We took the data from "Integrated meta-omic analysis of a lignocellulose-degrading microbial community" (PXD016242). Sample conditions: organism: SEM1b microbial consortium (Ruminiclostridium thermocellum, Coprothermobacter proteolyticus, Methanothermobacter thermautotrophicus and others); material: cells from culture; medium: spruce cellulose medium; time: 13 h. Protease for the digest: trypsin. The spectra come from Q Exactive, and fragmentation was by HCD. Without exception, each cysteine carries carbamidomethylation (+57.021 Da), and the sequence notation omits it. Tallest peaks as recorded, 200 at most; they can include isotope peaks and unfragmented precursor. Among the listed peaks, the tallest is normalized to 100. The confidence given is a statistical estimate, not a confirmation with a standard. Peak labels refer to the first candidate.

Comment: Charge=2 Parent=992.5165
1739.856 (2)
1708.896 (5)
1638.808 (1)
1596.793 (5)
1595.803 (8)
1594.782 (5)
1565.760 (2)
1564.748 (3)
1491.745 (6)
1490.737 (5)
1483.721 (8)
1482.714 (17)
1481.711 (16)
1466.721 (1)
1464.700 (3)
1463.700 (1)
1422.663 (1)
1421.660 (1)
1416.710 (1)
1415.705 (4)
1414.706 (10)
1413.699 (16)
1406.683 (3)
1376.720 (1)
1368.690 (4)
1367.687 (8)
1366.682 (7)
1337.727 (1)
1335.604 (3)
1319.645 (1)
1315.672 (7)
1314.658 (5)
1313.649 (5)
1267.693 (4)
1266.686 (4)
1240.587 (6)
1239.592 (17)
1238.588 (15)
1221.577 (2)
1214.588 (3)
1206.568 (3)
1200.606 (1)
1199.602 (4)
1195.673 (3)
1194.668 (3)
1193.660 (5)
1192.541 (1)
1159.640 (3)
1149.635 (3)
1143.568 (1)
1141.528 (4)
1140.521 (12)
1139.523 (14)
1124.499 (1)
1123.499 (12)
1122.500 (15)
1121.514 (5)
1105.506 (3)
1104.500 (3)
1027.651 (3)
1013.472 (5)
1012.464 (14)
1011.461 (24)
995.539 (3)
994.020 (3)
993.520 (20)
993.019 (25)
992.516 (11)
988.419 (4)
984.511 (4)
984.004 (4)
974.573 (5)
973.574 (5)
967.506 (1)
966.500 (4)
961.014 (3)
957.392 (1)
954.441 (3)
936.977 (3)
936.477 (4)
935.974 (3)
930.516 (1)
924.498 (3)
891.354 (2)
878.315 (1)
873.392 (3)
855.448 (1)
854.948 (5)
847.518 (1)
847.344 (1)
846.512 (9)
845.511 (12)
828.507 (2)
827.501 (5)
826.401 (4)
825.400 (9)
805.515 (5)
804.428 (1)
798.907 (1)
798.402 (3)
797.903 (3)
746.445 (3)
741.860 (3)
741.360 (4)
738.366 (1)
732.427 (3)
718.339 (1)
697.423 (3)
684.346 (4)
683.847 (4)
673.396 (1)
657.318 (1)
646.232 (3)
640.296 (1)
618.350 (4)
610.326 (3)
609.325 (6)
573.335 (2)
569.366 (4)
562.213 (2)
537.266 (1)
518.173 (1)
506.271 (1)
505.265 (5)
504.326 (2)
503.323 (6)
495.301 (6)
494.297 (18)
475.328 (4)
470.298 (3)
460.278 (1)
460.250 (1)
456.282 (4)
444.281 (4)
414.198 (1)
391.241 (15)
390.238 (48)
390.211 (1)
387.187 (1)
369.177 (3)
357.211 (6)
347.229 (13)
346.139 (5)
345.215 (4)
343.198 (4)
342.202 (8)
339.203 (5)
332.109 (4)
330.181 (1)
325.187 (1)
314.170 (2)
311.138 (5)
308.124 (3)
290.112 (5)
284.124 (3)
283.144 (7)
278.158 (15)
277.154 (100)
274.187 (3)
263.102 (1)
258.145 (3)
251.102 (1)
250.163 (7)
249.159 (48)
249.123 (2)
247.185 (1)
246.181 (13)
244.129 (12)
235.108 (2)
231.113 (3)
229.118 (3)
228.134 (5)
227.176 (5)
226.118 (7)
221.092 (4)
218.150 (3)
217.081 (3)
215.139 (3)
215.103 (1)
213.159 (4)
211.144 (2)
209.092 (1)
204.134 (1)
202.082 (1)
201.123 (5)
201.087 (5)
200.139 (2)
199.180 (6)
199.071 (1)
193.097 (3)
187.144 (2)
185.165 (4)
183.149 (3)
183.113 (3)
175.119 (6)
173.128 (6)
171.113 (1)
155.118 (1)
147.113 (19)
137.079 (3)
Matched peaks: 147.113 = y1 +K, 246.181 = y2 +V, 347.229 = y3 +T, 494.297 = y4 +F, 609.325 = y5 +D, 738.366 = y6 +E, 825.400 = y7 +S, 954.441 = y8 +E, 1011.461 = y9 +G, 1139.523 = y10 +Q, 1238.588 = y11 +V, 1366.682 = y12 +K, 683.847 = y12(2+), 1481.711 = y13 +D, 741.360 = y13(2+), 1594.782 = y14 +I, 797.903 = y14(2+), 935.974 = y16(2+) +YL, 277.154 = b2 +IY, 390.238 = b3 +L, 503.323 = b4 +I, 618.350 = b5 +D, 746.445 = b6 +K, 845.511 = b7 +V, 973.574 = b8 +Q, 1159.640 = b10 +GE, 1490.737 = b13 +SED, 1121.514 = y10-18, 1122.500 = y10-17, 1463.700 = y13-18, 827.501 = b7-18, 249.159 = a2, 475.328 = a4, 984.004 = prec-17(2+), 992.516 = prec(2+), 173.128 = internal-TV-28, 183.113 = internal-TV-18, 199.071 = internal-ES-18, 199.180 = internal-LI-28, 200.139 = internal-VQ-28, 201.123 = internal-TV, 217.081 = internal-ES, 227.176 = internal-LI, 228.134 = internal-VQ, 229.118 = internal-ID, 231.113 = internal-FT-18, 235.108 = internal-DF-28, 244.129 = internal-DK, 249.123 = internal-FT, 263.102 = internal-DF, 332.109 = internal-SED, 342.202 = internal-LID, 343.198 = internal-DKV, 357.211 = internal-IDK, 414.198 = internal-VQGE, 456.282 = internal-IDKV, 470.298 = internal-LIDK, 505.265 = internal-YLID, 247.185 = y2 M+1, 250.163 = a2 M+1, 278.158 = b2 M+1, 391.241 = b3 M+1, 495.301 = y4 M+1, 504.326 = b4 M+1, 506.271 = internal-YLID M+1, 610.326 = y5 M+1, 684.346 = y12(2+) M+1, 741.860 = y13(2+) M+1, 798.402 = y14(2+) M+1, 798.907 = y14(2+) M+2, 826.401 = y7 M+1, 828.507 = b7-18 M+1, 846.512 = b7 M+1, 847.518 = b7 M+2, 936.477 = y16(2+) M+1, 936.977 = y16(2+) M+2, 974.573 = b8 M+1, 984.511 = prec-17(2+) M+1, 993.019 = prec(2+) M+1, 993.520 = prec(2+) M+2, 994.020 = prec(2+) M+3, 1012.464 = y9 M+1, 1013.472 = y9 M+2, 1123.499 = y10-17 M+1, 1124.499 = y10-17 M+2, 1140.521 = y10 M+1, 1141.528 = y10 M+2, 1239.592 = y11 M+1, 1240.587 = y11 M+2, 1367.687 = y12 M+1, 1368.690 = y12 M+2, 1482.714 = y13 M+1, 1483.721 = y13 M+2, 1491.745 = b13 M+1
Best hit: IYLIDKVQGESEDFTVK
Assignment confidence: 99%
Monoisotopic mass: 1983.0201 Da; Precursor mass error: -0.8 ppm; Bonds covered: 16 of 16; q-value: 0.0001; Observed mass: 1983.018 Da; Residues whose order the peaks leave open: none